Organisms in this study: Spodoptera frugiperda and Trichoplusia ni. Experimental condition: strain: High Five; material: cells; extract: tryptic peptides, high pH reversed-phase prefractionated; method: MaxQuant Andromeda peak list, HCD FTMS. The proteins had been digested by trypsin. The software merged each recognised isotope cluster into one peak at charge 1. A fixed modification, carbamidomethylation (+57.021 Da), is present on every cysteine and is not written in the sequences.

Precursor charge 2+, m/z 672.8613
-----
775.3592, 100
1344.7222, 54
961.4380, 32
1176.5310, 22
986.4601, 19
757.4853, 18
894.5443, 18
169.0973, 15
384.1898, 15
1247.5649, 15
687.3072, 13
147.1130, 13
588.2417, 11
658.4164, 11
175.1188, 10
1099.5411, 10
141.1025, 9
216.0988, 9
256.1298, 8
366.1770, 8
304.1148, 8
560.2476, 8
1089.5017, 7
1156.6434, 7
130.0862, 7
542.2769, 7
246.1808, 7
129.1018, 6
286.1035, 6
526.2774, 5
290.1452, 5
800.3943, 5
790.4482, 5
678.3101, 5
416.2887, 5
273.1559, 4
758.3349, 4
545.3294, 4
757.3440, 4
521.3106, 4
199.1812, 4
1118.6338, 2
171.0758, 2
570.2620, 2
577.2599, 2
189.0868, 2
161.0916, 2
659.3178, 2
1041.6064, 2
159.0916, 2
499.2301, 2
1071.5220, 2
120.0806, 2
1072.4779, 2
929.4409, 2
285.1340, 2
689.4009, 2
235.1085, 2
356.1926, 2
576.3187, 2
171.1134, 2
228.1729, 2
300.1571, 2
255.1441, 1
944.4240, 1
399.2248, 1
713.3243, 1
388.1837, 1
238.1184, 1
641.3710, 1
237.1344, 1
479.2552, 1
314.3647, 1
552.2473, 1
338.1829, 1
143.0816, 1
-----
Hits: {"STDFHVLEGLVK": 0.99}
Chemical formula: C61H97N15O19; Explained intensity: 43%; Bond coverage: 10 of 11; Order taken from the database: S1-T2
Peak identities: prec (1344.7222), b9 (986.4601), y7 (757.4853), y8 (894.5443), b6 (687.3072), y1 (147.1130), b5 (588.2417), y6 (658.4164), b10 (1099.5411), b3 (304.1148), a5 (560.2476), y10 (1156.6434), y1-NH3 (130.0862), y2 (246.1808), y1-H2O (129.1018), b3-H2O (286.1035), b7 (800.3943), y4 (416.2887), y5 (545.3294), y9++ (521.3106), b2-H2O (171.0758), b2 (189.0868), a2 (161.0916), a6 (659.3178), y9 (1041.6064), internal-DFHV (499.2301), Imm-F (120.0806), b8 (929.4409), y2-H2O (228.1729), internal-LEG (300.1571), internal-VLEG (399.2248)